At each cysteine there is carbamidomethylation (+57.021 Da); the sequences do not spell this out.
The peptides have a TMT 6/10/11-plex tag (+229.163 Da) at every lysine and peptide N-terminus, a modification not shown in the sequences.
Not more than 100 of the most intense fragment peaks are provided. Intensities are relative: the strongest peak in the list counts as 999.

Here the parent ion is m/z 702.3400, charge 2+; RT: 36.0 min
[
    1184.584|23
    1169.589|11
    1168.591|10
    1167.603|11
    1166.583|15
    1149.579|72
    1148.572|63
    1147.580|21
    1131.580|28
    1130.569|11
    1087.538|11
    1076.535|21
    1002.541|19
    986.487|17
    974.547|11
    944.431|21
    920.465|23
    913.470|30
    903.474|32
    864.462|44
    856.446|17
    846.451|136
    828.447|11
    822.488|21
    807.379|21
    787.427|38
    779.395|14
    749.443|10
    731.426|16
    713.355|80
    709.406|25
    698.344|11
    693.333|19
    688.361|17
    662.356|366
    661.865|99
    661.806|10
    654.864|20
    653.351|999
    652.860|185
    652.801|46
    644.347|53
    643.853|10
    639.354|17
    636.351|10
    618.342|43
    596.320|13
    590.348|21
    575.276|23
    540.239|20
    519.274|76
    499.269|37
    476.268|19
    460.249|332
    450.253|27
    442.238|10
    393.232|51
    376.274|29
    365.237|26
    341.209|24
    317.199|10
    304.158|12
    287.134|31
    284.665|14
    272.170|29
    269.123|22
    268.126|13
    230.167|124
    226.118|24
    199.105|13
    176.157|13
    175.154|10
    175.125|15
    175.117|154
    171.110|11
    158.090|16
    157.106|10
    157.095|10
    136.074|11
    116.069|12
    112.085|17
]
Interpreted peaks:
y1: 175.117
y2: 304.158
y4: 460.249
y5: 575.276
y6: 688.361
y7: 787.427
b1: 393.232
b2: 450.253
b6: 944.431
y1-H2O: 157.106
y1-NH3: 158.090
y2-NH3: 287.134
y4-H2O: 442.238
y8-H3PO4: 856.446
y9-H3PO4: 913.470
b3-H3PO4: 519.274
b4-H3PO4: 618.342
b5-H3PO4: 731.426
b6-H3PO4: 846.451
b7-H3PO4: 903.474
b8-H3PO4: 1002.541
b9-H3PO4: 1131.580
a1: 365.237
p-H3PO4++: 653.351
p-H2O++: 693.333
internal GV: 157.095
imm R-NH3: 112.085
imm Y: 136.074
whole tag: 230.167
What it could be:
* YGS[Phospho]VLDGVER	0.99
Chemical formula: C55[13C]4H96N14[15N]O22P
Intensity explained: 58%
Protein match: Ras GTPase-activating-like protein IQGAP1 isoform X1 (iqgap1, A0AC58FXE0)
Protein's organism: Danio rerio
Measured neutral mass: 1402.665 Da
Order taken from the database: G7-V8

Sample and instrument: The sample was taken from Danio rerio. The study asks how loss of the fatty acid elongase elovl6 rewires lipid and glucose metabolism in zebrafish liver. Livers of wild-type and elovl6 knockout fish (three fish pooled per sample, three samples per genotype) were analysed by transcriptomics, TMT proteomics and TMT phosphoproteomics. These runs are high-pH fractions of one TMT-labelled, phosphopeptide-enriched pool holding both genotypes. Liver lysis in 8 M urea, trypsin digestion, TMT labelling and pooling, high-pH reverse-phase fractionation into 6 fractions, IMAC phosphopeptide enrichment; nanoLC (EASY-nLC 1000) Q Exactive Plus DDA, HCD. Digest: trypsin. The spectra come from Q Exactive Plus, and fragmentation was by HCD.